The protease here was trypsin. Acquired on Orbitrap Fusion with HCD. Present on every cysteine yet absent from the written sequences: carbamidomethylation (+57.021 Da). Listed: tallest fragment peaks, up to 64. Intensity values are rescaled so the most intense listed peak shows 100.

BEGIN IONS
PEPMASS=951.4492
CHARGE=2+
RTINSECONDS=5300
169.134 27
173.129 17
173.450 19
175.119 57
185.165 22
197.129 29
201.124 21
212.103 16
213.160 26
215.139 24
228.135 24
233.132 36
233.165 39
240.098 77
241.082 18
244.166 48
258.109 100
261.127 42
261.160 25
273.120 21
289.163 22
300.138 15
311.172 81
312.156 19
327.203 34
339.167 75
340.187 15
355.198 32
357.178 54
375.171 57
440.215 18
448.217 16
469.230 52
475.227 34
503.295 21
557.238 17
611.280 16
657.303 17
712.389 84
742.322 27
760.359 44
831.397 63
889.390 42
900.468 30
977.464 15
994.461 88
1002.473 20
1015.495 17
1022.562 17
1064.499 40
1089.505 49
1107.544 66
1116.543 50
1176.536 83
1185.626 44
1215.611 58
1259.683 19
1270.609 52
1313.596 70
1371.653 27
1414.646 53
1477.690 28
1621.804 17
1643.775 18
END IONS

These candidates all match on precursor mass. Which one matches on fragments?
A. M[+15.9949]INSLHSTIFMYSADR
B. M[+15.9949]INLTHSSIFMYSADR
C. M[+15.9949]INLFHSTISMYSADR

Answer: B

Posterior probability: 0.99
Assigned peaks:
1176.536,y10
311.172,b3-CH4SO
1313.596,y11
375.171,b3
175.119,y1
1414.646,y12
1089.505,y9
261.127,b2
889.390,y7
233.132,a2
197.129,b2-CH4SO
742.322,y6
273.120,y2-NH3
1002.473,y8
657.303,y11++
448.217,y4
611.280,y5
Probably co-isolated: EQVMSIVTDSTPLEEPK/2 at m/z 951.97, with y2 244.166, b2 258.109, b3 357.178, y6 712.389, y8 900.468, y9 1015.495, y10 1116.543, y11 1215.611